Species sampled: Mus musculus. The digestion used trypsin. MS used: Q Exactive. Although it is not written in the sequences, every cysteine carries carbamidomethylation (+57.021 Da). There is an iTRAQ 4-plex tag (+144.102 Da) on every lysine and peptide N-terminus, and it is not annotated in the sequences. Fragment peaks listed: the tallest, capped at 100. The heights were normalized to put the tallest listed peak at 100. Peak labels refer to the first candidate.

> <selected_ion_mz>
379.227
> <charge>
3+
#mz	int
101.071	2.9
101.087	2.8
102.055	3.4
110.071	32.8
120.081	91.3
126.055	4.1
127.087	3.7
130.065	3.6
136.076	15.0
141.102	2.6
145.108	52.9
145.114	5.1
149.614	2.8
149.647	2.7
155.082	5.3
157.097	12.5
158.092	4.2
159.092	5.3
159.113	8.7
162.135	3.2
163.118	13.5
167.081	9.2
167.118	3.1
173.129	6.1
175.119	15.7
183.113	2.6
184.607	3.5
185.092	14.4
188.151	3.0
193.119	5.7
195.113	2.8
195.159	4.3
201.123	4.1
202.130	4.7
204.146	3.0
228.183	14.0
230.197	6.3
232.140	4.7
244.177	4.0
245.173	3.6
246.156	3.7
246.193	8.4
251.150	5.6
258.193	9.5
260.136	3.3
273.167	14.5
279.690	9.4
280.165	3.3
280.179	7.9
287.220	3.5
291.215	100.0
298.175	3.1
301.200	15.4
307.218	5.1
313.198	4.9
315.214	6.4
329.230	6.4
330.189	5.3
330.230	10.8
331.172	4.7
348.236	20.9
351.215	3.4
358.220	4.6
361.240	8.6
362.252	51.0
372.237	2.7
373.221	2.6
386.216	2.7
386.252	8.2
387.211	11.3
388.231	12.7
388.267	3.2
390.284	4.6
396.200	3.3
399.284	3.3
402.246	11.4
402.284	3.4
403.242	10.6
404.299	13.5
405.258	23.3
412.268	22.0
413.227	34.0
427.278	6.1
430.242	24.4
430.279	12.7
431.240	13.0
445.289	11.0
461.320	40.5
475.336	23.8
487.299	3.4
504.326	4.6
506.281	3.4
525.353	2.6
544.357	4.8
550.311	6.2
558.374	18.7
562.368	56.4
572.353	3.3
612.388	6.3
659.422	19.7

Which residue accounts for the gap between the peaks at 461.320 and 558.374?
Taking the difference yields 97.054, in agreement with proline (P), residue mass 97.053.

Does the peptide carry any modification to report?
No.

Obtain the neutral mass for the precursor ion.
(m/z − 1.00728) × 3 = 1134.659 Da.

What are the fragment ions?
m/z 404.30: y_2 +KI
m/z 461.32: y_3 +G
m/z 558.37: y_4 +P
m/z 279.69: y_4(2+)
m/z 273.17: b_1 +Q
m/z 330.19: b_2 +G
m/z 431.24: b_3 +T
m/z 413.23: b_3-18
m/z 245.17: a_1
m/z 403.24: a_3
m/z 373.22: prec-18(3+)
m/z 427.28: int. PGK
m/z 101.07: imm. Q
m/z 120.08: imm. F
m/z 145.11: whole tag

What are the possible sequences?
#1 QGTFPGKI - very likely, 95%

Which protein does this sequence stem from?
Cytochrome c oxidase subunit 6B2 (Cox6b2, Q80ZN9), residues 81 to 88.

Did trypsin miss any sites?
Cleavage was missed after K7, for a total of 1.

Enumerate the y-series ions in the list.
y2, y3 and y4.

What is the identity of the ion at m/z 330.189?
That's b_2 at m/z 330.189, in other words the first 2 residues (QG), charge 1+.